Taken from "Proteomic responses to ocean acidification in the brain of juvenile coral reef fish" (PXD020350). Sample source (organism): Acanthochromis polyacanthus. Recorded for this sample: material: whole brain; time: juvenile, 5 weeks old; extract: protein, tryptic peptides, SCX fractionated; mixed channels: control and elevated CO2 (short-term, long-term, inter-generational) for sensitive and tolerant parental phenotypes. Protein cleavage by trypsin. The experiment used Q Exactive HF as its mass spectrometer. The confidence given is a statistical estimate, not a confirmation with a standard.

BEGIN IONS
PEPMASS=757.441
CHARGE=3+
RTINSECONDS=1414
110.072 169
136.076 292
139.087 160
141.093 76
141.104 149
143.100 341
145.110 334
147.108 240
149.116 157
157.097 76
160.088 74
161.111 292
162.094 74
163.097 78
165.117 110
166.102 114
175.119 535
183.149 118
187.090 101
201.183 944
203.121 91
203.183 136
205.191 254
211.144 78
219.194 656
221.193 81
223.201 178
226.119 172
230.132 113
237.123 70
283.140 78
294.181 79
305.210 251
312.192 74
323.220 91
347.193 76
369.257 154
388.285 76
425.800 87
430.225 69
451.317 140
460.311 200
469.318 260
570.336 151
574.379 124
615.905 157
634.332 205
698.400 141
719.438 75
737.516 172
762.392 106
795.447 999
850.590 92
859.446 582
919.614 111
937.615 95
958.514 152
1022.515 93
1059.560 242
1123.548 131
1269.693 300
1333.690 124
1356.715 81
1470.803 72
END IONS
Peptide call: (itraq8)-K(itraq8)LSPITYPQGLAM(ox)AR (very high, 99%)
Elemental formula: C88[13C]14H172N26[15N]2O27S
Monoisotopic mass: 2269.3078 Da
Matched intensity: 50%
Backbone bonds with an ion: 9 of 14
Fragment ions: immonium Y (136.076), y1 (175.119), int(PQG) (283.140), int(PIT-18) (294.181), tag ion (305.210), int(PIT) (312.192), b1(2+) (369.257), b2(2+) (425.800), y8(2+) (430.225), b3-18(2+) (460.311), b3(2+) (469.318), y6-64 (570.336), b5(2+) (574.379), b6-18(2+) (615.905), y6 (634.332), b1 (737.516), y7 (762.392), y8-64 (795.447), b2 (850.590), y8 (859.446), b3-18 (919.614), b3 (937.615), y9-64 (958.514), y9 (1022.515), y10-64 (1059.560), y10 (1123.548), y12-64 (1269.693), y12 (1333.690), y13-64 (1356.715)